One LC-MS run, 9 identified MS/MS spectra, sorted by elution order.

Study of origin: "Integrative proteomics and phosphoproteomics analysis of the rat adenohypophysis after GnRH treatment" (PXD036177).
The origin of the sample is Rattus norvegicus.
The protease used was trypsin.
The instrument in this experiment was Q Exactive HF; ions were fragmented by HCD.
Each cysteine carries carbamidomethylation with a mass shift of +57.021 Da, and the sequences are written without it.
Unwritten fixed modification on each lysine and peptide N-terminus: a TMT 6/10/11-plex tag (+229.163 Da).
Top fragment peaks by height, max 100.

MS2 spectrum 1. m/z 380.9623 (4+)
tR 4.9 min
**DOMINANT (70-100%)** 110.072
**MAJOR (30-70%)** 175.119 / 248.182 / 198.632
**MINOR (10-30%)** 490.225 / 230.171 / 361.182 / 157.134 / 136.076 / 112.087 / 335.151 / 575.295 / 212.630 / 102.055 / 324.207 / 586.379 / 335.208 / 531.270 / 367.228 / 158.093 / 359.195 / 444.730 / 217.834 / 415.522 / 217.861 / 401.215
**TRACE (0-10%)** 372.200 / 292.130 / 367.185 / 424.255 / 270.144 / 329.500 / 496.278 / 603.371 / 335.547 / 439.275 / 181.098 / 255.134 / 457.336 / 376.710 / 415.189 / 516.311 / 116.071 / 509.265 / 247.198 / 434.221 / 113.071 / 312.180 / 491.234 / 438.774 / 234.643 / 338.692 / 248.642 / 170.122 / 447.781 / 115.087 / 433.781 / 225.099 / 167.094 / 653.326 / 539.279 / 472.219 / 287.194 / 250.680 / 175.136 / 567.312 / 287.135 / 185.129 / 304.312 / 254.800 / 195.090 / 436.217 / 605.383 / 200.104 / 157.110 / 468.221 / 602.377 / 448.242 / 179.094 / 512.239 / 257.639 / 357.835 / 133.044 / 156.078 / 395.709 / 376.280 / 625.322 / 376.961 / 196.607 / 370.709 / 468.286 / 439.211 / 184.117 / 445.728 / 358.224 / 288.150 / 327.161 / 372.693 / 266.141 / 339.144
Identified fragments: y(1) = 175.119; y(3) = 361.182; y(3)(2+) = 181.098; y(4) = 490.225; y(9)(3+) = 327.161; b(6)(2+) = 447.781; b(7)(2+) = 516.311; y(1)-H2O = 157.110; y(1)-NH3 = 158.093; y(2)-NH3 = 287.135; y(4)-H2O = 472.219; b(6)-H2O(2+) = 438.774; b(6)-NH3(2+) = 439.275; precursor-NH3(4+) = 376.710; imm(E) = 102.055; imm(H) = 110.072; imm(R-NH3) = 112.087; intact tag = 230.171; precursor-NH3(4+) isotope = 376.961
Likeliest peptide: RRPPASHEGER, probability 95%

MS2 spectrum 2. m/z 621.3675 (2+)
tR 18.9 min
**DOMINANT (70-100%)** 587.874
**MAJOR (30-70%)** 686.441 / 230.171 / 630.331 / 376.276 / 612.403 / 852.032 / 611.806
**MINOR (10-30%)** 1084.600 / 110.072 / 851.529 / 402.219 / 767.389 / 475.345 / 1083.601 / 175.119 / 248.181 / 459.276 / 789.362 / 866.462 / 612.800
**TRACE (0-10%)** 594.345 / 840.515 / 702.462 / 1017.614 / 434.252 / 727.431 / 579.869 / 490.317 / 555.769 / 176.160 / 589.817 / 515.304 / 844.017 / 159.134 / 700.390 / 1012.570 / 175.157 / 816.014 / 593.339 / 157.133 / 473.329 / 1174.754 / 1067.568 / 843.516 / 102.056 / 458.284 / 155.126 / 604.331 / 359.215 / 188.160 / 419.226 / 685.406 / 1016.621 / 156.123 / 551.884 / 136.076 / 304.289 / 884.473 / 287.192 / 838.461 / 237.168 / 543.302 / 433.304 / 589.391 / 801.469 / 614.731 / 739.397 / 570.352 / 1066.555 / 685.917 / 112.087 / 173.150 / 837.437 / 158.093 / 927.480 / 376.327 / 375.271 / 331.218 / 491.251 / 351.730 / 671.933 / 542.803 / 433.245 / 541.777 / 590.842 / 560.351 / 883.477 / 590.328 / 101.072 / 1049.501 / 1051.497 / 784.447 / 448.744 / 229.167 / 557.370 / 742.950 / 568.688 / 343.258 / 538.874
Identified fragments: y(1) = 376.276; y(2) = 475.345; y(3) = 612.403; y(4) = 727.431; y(5) = 840.515; b(1) = 287.192; b(2) = 402.219; b(3) = 515.304; b(4) = 630.331; b(5) = 767.389; b(6) = 866.462; a(5) = 739.397; a(6) = 838.461; imm(H) = 110.072; intact tag = 230.171
Likeliest peptide: GDIDHVK, probability 99%

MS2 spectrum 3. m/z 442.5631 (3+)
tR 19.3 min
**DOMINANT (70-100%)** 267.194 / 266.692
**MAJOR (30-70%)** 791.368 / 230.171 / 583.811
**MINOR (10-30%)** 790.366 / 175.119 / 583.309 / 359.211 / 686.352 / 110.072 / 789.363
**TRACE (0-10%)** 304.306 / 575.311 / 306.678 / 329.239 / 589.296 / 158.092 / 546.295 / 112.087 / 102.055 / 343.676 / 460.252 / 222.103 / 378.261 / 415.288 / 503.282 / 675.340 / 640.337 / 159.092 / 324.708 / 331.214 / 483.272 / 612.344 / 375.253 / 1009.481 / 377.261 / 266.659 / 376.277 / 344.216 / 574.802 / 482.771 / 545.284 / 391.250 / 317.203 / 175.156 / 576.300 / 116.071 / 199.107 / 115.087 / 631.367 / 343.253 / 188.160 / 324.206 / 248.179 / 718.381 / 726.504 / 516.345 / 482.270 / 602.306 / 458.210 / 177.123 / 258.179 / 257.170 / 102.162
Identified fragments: y(1) = 175.119; y(3) = 331.214; y(4) = 460.252; y(5) = 589.296; y(6) = 686.352; y(6)(2+) = 343.676; y(8) = 1009.481; b(1) = 317.203; b(2) = 503.282; b(3) = 640.337; y(1)-NH3 = 158.092; a(3) = 612.344; imm(E) = 102.055; imm(H) = 110.072; imm(R-NH3) = 112.087; imm(W) = 159.092; intact tag = 230.171
Likeliest peptide: SWHPEEGVR, probability 90%

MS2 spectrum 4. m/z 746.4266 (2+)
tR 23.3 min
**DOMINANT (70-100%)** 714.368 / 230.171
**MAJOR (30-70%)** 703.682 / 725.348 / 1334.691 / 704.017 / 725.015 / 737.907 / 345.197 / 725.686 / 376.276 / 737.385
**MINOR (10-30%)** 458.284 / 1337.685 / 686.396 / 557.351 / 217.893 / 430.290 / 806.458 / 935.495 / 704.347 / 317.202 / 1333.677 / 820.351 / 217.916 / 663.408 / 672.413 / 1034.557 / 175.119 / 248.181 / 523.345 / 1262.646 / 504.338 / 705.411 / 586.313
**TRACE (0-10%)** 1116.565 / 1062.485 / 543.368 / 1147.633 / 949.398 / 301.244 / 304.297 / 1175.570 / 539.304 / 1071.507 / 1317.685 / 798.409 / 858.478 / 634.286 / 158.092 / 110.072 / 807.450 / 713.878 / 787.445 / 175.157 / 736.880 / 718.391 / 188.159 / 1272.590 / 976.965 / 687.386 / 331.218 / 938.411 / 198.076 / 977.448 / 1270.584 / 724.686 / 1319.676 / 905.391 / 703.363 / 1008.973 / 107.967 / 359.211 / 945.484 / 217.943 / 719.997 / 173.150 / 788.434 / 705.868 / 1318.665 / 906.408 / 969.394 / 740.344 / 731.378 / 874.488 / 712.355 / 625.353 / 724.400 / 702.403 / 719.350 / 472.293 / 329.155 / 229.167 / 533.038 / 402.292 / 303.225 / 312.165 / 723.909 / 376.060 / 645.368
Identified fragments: y(1) = 376.276; y(2) = 504.338; y(4) = 705.411; y(5) = 806.458; y(6) = 935.495; y(7) = 1034.557; y(8) = 1147.633; b(1) = 345.197; b(2) = 458.284; b(3) = 557.351; b(4) = 686.396; b(5) = 787.445; b(6) = 874.488; b(8) = 1116.565; y(4)-H2O = 687.386; y(5)-H2O = 788.434; a(1) = 317.202; a(2) = 430.290; precursor-NH3(2+) = 737.907; intact tag = 230.171
Likeliest peptide: DIVETSNQK, probability 99%
Probably co-isolated: SLLEGEGSSGGGGR (2+), giving y(1) = 175.119; b(3) = 543.368; b(4) = 672.413; y(10) = 820.351; b(6) = 858.478; y(11) = 949.398; y(12) = 1062.485; y(13) = 1175.570

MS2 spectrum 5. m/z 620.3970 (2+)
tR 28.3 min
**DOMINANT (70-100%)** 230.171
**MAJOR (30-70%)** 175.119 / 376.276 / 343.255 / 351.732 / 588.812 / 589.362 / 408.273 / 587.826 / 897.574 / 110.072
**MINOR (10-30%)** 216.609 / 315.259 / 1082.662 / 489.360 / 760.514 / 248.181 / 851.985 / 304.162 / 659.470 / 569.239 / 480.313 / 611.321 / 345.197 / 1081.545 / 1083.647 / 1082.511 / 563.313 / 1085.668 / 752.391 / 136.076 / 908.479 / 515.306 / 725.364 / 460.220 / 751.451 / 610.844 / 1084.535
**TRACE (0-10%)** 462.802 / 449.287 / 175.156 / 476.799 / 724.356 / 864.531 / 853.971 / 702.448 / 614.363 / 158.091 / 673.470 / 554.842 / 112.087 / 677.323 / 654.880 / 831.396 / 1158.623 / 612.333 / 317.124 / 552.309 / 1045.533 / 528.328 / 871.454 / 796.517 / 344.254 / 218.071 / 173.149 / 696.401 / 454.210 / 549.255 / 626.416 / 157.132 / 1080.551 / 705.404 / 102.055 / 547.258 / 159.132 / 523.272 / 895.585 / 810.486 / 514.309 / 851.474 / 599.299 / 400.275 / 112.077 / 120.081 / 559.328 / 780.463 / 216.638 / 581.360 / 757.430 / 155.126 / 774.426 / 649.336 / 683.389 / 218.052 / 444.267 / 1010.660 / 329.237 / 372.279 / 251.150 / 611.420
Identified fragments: y(1) = 376.276; y(2) = 489.360; y(3) = 626.416; y(5) = 796.517; y(6) = 895.585; b(1) = 345.197; b(2) = 444.267; b(4) = 614.363; b(6) = 864.531; imm(H) = 110.072; intact tag = 230.171
Likeliest peptide: DVGLHIK, probability 90%

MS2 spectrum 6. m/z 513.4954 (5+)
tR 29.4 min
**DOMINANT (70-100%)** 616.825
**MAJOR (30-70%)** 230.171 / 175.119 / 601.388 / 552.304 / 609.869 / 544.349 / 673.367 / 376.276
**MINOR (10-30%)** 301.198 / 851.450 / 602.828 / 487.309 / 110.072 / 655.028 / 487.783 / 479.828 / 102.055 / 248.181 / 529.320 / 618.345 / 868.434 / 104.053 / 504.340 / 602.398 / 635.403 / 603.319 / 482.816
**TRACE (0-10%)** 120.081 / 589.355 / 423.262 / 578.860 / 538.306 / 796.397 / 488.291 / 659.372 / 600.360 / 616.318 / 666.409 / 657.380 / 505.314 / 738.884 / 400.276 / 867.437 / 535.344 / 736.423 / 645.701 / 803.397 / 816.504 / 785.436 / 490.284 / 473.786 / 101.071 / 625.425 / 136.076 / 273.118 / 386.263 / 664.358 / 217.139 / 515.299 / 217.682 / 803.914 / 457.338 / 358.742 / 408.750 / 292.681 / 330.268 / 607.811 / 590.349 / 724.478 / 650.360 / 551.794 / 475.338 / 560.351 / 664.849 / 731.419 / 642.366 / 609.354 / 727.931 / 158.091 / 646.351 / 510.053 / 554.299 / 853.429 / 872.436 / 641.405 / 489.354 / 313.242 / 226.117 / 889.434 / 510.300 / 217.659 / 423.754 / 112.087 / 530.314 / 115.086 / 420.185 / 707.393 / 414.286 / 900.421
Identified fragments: y(1) = 376.276; y(2) = 504.340; y(3) = 601.388; y(3)(2+) = 301.198; y(4)(2+) = 479.828; y(5)(2+) = 544.349; y(6)(2+) = 609.869; y(7)(2+) = 666.409; b(2)(2+) = 358.742; b(3)(2+) = 423.262; b(4)(2+) = 487.783; b(5)(2+) = 552.304; b(6)(2+) = 616.825; b(7)(2+) = 673.367; b(8)(2+) = 738.884; b(10)(3+) = 655.028; y(2)-NH3 = 487.309; y(5)-H2O(2+) = 535.344; b(7)-H2O(2+) = 664.358; b(7)-NH3(2+) = 664.849; int. PQ = 226.117; imm(Q) = 101.071; imm(E) = 102.055; imm(M) = 104.053; intact tag = 230.171
Likeliest peptide: EKEEEELMEKPQK, probability 99%

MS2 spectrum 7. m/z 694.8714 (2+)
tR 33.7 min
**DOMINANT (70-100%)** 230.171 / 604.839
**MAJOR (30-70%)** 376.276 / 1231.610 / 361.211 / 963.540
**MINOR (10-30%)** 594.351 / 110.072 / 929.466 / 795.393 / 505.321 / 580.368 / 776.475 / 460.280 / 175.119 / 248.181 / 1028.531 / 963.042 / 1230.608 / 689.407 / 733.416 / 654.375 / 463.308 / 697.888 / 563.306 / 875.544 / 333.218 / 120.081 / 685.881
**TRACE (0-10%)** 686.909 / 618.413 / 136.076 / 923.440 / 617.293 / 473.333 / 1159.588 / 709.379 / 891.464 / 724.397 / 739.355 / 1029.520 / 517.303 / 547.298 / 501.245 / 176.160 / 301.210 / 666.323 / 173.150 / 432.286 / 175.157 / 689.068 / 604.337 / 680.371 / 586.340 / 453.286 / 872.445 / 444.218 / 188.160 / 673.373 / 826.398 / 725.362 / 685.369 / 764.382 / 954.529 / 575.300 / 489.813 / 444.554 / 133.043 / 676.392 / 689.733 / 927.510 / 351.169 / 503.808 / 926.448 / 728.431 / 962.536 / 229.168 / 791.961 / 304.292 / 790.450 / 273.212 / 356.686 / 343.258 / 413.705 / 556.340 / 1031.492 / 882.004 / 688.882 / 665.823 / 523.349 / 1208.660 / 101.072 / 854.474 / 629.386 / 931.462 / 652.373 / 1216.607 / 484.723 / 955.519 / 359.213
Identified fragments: y(1) = 376.276; y(2) = 463.308; y(3) = 594.351; y(4) = 709.379; y(5) = 872.445; y(6) = 929.466; y(7) = 1028.531; b(1) = 361.211; b(2) = 460.280; b(3) = 517.303; b(4) = 680.371; b(5) = 795.393; a(1) = 333.218; a(2) = 432.286; a(4) = 652.373; imm(Y) = 136.076; intact tag = 230.171
Likeliest peptide: MVGYDMSK, probability 99%

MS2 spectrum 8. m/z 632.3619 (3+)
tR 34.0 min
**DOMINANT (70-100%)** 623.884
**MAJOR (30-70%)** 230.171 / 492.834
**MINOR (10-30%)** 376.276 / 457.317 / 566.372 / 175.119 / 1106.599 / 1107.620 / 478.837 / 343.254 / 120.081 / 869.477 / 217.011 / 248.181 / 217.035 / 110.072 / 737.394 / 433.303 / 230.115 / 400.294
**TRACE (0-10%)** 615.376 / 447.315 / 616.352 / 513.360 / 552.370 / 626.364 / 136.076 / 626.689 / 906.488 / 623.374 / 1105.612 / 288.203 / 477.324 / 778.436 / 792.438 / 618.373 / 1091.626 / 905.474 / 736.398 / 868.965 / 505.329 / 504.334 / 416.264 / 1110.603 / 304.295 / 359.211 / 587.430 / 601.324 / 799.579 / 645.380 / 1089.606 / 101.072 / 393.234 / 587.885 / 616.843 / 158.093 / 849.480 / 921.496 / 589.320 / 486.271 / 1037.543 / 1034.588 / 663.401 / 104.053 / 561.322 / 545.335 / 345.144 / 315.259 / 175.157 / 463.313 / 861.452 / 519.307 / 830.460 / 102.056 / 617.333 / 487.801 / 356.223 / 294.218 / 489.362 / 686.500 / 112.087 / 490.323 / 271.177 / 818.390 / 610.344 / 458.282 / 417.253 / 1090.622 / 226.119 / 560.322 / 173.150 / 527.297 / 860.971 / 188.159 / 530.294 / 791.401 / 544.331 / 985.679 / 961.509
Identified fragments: y(1) = 376.276; y(2) = 477.324; y(3) = 663.401; y(4) = 792.438; y(5) = 921.496; y(6) = 1034.588; b(1) = 587.430; b(1)(2+) = 294.218; b(4)(2+) = 487.801; b(6)(2+) = 616.843; y(3)-H2O = 645.380; precursor-H2O(3+) = 626.364; precursor-NH3(3+) = 626.689; imm(E) = 102.056; intact tag = 230.171
Likeliest peptide: KNCLEEWTK, probability 90%

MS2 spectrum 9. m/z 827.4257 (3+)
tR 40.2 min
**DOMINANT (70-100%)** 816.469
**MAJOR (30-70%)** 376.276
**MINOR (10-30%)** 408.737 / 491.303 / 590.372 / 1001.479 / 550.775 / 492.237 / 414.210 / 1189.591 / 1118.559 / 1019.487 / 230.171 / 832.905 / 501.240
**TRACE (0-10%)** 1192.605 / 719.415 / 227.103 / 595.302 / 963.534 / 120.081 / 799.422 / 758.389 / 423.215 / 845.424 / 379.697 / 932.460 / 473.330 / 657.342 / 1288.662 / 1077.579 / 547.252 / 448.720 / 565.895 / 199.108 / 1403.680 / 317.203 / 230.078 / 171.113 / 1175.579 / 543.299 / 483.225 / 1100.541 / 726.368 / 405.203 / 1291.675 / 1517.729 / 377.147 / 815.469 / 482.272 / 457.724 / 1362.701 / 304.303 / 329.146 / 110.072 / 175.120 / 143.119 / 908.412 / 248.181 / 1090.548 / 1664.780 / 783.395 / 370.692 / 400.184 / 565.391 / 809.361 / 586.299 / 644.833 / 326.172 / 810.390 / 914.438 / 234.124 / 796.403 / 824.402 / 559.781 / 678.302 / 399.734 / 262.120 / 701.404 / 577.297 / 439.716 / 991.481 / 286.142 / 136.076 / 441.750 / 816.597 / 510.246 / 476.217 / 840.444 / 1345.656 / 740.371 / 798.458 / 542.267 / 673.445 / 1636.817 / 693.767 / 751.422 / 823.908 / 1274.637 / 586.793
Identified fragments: y(1) = 376.276; y(2) = 491.303; y(3) = 590.372; y(4) = 719.415; y(5) = 816.469; y(5)(2+) = 408.737; y(6) = 963.534; y(6)(2+) = 482.272; y(7) = 1077.579; y(8) = 1192.605; y(9) = 1291.675; y(10) = 1362.701; b(1) = 317.203; b(3) = 543.299; b(4) = 657.342; b(5) = 758.389; b(6) = 845.424; b(7) = 932.460; b(8) = 1019.487; b(9) = 1118.559; b(10) = 1189.591; b(11) = 1288.662; b(12) = 1403.680; b(13) = 1517.729; y(4)-H2O = 701.404; y(5)-H2O = 798.458; y(5)-H2O(2+) = 399.734; y(8)-NH3 = 1175.579; y(9)-NH3 = 1274.637; b(7)-H2O = 914.438; b(8)-H2O = 1001.479; b(9)-H2O = 1100.541; int. VA-CO = 143.119; int. VA = 171.113; int. PE-CO = 199.108; int. PE = 227.103; int. DN = 230.078; int. NF-CO = 234.124; int. NF = 262.120; int. AVD = 286.142; int. PEV = 326.172; int. VDN = 329.146; int. DNF = 377.147; int. AVDN = 400.184; int. VDNF = 476.217; imm(F) = 120.081; intact tag = 230.171
Likeliest peptide: SPENTSSSVAVDNFPEVDK, probability 99%